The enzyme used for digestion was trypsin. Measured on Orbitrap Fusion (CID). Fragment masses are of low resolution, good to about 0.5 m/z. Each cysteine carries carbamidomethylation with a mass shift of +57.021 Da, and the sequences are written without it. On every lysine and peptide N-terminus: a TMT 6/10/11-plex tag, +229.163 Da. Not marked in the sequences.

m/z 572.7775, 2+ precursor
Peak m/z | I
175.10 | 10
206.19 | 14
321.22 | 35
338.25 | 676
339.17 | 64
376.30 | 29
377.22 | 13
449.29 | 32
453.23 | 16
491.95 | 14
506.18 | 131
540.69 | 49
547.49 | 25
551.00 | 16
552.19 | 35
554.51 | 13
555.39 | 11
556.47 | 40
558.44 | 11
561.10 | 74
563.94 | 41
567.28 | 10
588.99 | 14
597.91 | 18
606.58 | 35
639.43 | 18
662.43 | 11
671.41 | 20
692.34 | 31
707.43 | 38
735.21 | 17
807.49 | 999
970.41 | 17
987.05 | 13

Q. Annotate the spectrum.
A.
321.22 → y2-NH3
338.25 → y2
453.23 → y3
506.18 → b2
563.94 → prec-H2O^2+
692.34 → b4
807.49 → b5

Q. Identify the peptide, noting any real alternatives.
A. FEGEDYR
Posterior probability: 0.98
Close rivals: none close